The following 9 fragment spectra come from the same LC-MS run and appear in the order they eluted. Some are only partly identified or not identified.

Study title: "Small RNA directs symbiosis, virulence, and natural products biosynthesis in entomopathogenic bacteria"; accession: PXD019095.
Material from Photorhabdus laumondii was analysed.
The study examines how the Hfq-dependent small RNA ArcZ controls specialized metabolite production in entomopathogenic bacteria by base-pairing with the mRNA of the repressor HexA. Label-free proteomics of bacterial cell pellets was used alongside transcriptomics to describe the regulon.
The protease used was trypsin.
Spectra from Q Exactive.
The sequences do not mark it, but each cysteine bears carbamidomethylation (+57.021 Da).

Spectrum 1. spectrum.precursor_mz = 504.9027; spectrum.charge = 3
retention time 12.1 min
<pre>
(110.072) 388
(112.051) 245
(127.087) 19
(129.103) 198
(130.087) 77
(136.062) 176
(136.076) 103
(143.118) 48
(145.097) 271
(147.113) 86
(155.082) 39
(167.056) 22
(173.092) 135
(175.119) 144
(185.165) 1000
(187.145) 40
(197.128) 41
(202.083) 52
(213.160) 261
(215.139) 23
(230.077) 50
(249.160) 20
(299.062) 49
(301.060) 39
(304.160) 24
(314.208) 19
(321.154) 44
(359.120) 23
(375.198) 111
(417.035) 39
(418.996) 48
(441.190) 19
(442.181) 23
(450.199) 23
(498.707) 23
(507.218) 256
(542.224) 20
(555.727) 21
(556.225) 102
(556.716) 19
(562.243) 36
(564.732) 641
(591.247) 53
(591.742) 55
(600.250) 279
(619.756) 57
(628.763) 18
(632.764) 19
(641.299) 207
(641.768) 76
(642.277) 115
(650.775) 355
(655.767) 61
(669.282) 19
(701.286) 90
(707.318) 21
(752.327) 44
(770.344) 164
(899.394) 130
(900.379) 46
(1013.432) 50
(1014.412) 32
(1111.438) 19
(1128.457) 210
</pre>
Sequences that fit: unidentified
Part of the spectrum fits: VITANNEEHEAER (3+, m/z 504.57): y1 175.119, b2 213.160, y2 304.160, b3 314.208, y3 375.198, y5 641.299, y6 770.344, y7 899.394, y8 1013.432

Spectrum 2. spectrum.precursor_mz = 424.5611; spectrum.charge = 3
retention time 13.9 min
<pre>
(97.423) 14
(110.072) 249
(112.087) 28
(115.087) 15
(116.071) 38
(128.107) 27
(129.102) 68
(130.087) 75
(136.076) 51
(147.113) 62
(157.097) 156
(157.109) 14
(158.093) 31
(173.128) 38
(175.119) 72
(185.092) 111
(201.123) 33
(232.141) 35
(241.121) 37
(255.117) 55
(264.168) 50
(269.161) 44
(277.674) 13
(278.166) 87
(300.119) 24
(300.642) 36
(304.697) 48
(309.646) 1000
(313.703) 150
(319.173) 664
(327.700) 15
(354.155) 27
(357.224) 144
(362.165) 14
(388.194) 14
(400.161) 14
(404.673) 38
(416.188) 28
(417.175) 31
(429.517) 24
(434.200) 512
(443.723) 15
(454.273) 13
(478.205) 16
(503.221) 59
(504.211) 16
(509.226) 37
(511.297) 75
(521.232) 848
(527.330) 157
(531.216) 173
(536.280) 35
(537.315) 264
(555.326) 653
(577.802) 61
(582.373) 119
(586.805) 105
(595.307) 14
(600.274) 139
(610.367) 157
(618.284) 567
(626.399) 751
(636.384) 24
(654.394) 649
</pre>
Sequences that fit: no peptide assigned
Part of the spectrum fits: VTRPTVPSNSGR (3+, m/z 424.23): y1 175.119, b2 201.123, y2 232.141, y3 319.173, b3 357.224, b4 454.273, b5 555.326, b6 654.394

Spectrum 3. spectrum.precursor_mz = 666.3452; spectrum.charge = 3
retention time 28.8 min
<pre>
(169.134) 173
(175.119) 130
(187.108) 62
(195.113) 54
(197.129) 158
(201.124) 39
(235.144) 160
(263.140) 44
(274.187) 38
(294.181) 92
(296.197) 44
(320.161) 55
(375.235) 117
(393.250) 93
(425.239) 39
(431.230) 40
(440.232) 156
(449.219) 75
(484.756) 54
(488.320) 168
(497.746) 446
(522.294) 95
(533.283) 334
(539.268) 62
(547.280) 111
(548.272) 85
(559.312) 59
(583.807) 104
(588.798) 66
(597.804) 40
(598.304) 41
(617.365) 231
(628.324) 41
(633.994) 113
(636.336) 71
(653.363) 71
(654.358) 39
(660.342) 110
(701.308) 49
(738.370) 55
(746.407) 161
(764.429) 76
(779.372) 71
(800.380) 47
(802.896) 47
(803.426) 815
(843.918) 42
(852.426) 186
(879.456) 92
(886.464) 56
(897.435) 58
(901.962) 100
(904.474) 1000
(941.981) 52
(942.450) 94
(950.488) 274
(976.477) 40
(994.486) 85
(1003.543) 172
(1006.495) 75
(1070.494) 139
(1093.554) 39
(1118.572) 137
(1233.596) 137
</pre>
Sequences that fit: unidentified

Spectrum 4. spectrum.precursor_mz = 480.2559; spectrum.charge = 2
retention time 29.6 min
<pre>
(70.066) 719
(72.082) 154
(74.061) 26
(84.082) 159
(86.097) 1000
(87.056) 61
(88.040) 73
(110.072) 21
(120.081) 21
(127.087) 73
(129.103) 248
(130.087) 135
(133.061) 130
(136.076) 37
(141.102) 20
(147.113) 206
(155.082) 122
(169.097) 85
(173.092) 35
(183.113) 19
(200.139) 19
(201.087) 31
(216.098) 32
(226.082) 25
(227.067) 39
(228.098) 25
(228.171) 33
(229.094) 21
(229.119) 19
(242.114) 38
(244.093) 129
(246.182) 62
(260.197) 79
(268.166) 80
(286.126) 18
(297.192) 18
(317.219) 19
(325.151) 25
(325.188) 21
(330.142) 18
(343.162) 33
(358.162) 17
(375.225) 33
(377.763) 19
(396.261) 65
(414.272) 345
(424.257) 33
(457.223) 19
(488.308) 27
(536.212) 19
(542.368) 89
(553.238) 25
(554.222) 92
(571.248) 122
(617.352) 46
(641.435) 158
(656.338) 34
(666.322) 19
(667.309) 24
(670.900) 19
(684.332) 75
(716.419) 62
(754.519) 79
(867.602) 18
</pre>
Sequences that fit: {"DQVEIDLK": 0.95}
Mods: none
Share of listed intensity explained: 46%
Explained peaks:
72.082 → imm(V)
84.082 → imm(K-NH3)
86.097 → imm(L/I)
88.040 → a1
129.103 → y1-H2O
130.087 → y1-NH3
147.113 → y1
216.098 → a2
226.082 → b2-H2O
227.067 → b2-NH3
244.093 → b2
260.197 → y2
325.151 → b3-H2O
343.162 → b3
358.162 → int EID
375.225 → y3
457.223 → int VEID
488.308 → y4
617.352 → y5
716.419 → y6

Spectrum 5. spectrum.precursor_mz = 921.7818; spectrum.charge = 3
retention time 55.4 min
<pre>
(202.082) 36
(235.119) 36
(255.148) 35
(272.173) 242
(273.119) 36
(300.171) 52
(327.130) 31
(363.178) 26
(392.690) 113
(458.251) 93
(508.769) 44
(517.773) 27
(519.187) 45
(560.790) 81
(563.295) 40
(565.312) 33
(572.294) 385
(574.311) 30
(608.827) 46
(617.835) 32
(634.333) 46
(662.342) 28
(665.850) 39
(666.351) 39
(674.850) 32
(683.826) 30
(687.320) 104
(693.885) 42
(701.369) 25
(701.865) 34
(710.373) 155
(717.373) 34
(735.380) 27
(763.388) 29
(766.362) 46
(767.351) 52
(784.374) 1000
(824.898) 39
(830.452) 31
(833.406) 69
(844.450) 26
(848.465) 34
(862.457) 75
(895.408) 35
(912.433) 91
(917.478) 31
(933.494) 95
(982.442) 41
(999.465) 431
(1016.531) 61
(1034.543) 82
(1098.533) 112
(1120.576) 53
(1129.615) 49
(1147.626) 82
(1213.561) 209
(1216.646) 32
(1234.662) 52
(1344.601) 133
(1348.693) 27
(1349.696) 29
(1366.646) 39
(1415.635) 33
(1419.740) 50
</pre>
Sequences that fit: no reliable match
Part of the spectrum fits: WLPHQTVATLSNAMDVSQPNNWPR (3+, m/z 921.45): y2 272.173, b2 300.171, y3 458.251, y4 572.294, b5 662.342, b6 763.388, b7 862.457, b8 933.494, b9 1034.543, b10 1147.626, b11 1234.662, b12 1348.693, b13 1419.740

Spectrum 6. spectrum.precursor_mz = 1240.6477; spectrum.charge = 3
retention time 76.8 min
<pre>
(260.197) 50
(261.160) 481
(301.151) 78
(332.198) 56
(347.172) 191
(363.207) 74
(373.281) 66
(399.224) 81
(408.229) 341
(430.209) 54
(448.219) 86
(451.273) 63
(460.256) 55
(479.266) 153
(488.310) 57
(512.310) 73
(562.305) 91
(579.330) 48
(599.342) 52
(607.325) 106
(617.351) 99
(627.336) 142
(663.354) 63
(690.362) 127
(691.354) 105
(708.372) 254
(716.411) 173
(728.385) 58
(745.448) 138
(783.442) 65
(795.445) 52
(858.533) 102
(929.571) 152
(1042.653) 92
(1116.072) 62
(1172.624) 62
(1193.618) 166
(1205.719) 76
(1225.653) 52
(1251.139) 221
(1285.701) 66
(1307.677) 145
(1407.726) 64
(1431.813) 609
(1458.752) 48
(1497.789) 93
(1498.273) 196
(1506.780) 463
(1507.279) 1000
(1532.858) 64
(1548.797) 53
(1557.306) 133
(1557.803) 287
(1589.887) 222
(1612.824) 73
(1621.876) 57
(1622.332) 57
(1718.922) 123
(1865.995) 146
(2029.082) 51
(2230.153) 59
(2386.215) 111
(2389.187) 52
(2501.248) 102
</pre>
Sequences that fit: unidentified

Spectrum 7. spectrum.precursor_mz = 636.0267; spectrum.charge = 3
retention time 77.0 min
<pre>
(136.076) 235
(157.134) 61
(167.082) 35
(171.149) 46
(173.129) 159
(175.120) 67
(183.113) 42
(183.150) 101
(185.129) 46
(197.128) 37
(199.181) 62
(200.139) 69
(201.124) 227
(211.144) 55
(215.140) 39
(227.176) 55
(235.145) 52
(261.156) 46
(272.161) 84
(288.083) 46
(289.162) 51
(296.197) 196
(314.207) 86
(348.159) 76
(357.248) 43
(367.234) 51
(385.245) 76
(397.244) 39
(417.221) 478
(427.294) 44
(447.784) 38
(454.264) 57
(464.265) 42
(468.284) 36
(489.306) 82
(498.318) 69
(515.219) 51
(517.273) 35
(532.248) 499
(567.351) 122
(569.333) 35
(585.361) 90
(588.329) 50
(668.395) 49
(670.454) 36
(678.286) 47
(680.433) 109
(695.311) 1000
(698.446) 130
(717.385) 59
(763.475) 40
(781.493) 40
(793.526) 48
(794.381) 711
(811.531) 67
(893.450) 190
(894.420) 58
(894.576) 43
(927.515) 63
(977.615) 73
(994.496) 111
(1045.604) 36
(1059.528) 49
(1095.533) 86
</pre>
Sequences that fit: unknown

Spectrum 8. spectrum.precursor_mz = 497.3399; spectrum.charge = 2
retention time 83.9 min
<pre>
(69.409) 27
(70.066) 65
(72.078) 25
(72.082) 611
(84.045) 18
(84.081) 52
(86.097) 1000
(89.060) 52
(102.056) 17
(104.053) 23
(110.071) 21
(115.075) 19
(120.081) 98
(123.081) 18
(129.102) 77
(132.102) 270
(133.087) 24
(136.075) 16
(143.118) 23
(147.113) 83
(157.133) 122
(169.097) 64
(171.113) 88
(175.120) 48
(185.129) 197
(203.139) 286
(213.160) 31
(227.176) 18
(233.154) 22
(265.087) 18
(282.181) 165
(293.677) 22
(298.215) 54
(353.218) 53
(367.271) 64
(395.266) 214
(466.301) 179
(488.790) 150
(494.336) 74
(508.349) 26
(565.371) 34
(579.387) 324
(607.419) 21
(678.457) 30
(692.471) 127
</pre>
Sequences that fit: not identified

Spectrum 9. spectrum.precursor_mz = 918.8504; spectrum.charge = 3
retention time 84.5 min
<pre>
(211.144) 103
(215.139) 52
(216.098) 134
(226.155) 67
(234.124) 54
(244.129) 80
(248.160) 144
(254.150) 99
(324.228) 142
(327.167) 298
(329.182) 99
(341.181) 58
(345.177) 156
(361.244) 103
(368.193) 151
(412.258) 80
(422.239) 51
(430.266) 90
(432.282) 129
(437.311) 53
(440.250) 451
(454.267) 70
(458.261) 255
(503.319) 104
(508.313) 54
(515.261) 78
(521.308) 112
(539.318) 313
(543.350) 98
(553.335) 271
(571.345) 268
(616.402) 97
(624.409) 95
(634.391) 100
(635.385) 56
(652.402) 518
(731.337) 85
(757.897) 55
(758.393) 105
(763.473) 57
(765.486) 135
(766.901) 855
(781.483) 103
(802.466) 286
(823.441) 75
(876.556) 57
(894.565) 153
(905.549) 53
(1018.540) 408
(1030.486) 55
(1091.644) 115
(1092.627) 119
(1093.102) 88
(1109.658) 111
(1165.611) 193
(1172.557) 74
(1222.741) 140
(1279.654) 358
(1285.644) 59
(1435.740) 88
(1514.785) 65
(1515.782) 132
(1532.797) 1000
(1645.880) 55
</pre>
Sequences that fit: unidentified